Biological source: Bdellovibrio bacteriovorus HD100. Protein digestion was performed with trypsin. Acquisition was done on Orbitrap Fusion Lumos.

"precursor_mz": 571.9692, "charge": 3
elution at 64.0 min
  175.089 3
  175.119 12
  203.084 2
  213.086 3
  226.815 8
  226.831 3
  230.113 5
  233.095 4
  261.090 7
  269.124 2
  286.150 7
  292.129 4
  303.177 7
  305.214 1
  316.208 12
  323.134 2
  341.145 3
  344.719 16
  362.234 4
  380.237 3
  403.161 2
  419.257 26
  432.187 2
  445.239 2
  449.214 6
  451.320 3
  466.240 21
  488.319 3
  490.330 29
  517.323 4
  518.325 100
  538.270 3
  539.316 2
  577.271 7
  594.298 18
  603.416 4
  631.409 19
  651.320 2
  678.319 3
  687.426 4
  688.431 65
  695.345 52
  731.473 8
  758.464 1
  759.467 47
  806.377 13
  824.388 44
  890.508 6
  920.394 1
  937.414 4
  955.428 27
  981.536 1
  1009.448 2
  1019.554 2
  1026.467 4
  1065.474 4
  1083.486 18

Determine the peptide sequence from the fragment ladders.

For the precursor at m/z 571.9692 in charge state 3+, the neutral mass is 1712.886 Da.

y ions in order from the C-terminus, measured from water plus a proton (19.018):
y1 175.119: +156.101 = R
y2 303.177: +128.058 = Q
y3 466.240: +163.063 = Y
y4 594.298: +128.058 = Q
y5 695.345: +101.047 = T
y6 824.388: +129.043 = E
y7 955.428: +131.040 = M
y8 1026.467: +71.039 = A
y9 1083.486: +57.019 = G
Step from the final y ion to the whole peptide (MH+): 630.41 = a gap that this step does not resolve

b series, N-terminal residue first, counted from a proton (1.007):
b1 362.234: +361.227 = G with the terminal +304.21
b2 419.257: +57.023 = G
b3 518.325: +99.068 = V
b4 631.409: +113.084 = L/I
b5 688.431: +57.022 = G
b6 759.467: +71.036 = A
b7 890.508: +131.041 = M
b8 1019.554: +129.046 = E

For the matched peptide, [TMTpro]-GGVLGAMETQYQR, the calculated mass is 1712.884 Da. Caveat: nothing in these steps tells L from I.

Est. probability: 99%
Identified fragments: 175.12 (y1); 303.18 (y2); 466.24 (y3); 594.30 (y4); 695.35 (y5); 824.39 (y6); 955.43 (y7); 1026.47 (y8); 1083.49 (y9); 362.23 (b1); 419.26 (b2); 518.33 (b3); 631.41 (b4); 688.43 (b5); 759.47 (b6); 890.51 (b7); 1019.55 (b8); 286.15 (y2-17); 449.21 (y3-17); 577.27 (y4-17); 678.32 (y5-17); 806.38 (y6-18); 937.41 (y7-18); 1009.45 (y8-17); 1065.47 (y9-18); 490.33 (a3); 603.42 (a4); 731.47 (a6); 175.09 (AM-28 internal); 203.08 (AM internal); 230.11 (TQ internal); 233.10 (ME-28 internal); 261.09 (ME internal); 292.13 (QY internal); 305.21 (intact tag)